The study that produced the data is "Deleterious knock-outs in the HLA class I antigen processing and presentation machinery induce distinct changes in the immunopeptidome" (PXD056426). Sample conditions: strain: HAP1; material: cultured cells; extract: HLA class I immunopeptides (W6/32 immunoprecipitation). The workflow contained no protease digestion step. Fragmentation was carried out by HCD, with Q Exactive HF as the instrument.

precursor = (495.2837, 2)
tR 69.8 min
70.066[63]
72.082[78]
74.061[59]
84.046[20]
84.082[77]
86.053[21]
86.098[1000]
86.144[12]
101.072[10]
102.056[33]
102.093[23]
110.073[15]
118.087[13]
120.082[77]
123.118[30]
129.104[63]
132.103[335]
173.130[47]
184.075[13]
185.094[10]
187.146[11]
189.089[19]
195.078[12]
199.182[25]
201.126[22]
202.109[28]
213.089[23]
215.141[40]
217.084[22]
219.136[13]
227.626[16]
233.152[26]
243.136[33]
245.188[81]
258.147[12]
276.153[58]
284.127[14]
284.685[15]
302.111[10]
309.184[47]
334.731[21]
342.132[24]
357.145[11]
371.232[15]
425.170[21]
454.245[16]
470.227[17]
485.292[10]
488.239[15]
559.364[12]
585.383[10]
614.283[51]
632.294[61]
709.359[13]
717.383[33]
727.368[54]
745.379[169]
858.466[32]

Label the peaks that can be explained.
y1 +L	132.103
y2 +L	245.188
b2 +KE	258.147
b6	632.294
b7 +L	745.379
b8 +L	858.466
b6-H2O	614.283
b7-H2O	727.368
a7	717.383
int. TL-CO	187.146
int. ES-CO	189.089
int. TL	215.141
int. ES	217.084
immonium T	74.061
immonium E-H2O	84.046
immonium K-NH3	84.082
immonium L/I	86.098
immonium E	102.056

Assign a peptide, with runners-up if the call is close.
1) KESEGTLLL [highly likely, 90%]

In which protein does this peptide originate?
Tudor and KH domain-containing protein (TDRKH, Q9Y2W6), residues 162 to 170.

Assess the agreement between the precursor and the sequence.
The calculated m/z is 495.2793, so the error is +8.9 ppm.